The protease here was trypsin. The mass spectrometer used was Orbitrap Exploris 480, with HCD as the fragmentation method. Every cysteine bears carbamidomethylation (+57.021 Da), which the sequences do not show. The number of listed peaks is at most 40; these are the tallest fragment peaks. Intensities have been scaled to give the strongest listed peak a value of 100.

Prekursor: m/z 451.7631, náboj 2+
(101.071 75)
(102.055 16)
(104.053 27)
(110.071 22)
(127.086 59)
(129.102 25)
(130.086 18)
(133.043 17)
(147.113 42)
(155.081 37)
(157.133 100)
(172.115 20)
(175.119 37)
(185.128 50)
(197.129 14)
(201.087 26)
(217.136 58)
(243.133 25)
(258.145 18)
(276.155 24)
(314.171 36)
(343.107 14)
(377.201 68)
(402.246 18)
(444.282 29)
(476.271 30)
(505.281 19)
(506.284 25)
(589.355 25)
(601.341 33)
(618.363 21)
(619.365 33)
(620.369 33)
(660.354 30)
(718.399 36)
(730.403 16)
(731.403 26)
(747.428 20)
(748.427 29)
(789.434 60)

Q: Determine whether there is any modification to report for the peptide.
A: None to report.

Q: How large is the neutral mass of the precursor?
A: 901.512 Da = 2 × (m/z − 1.00728).

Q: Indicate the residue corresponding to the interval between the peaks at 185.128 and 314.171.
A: The gap comes to 129.043. The residue that fits is glutamate (E), residue mass 129.043.

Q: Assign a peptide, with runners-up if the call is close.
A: {"IAELVTEK": "confident, 99%"}

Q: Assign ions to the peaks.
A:
y1 147.11
y2 276.16
y3 377.20
y4 476.27
y5 589.36
y6 718.40
y7 789.43
b2 185.13
b3 314.17
y1-H2O 129.10
y1-NH3 130.09
y2-H2O 258.15
a2 157.13
immonium E 102.06